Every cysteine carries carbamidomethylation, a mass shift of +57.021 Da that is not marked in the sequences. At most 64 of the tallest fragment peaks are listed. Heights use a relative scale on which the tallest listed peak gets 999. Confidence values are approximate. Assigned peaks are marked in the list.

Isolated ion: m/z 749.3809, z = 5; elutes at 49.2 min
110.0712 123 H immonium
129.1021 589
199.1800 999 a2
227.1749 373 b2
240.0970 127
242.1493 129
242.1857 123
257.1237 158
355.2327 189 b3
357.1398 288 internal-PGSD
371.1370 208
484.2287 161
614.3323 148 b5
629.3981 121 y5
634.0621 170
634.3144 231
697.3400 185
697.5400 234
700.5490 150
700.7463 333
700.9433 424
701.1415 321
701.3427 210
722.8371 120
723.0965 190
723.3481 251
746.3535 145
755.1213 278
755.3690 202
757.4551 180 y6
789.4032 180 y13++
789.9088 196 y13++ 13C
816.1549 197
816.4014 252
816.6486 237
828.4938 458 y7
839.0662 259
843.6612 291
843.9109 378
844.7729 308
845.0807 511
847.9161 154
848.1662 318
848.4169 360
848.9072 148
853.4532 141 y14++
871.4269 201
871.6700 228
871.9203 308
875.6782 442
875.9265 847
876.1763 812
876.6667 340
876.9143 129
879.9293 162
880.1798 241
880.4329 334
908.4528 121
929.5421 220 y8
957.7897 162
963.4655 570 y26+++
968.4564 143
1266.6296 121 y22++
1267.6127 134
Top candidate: LLQQMLKPGSDPDEGDEALKYYANHTAQIEIVR (90%)
Chemical formula: C164H260N44O54S
Theoretical neutral mass: 3741.8672 Da
Precursor error: +0.2 ppm
Intensity explained: 25%
Bonds covered: 11 of 32
Observed mass: 3741.868 Da
Residues the ladder does not order: Q4-M5, L6-K7, P8-D11, P12-L19, Y21-H25, I29-R33

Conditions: The sample was obtained from Homo sapiens. Digested with trypsin. How were the ions fragmented? By HCD.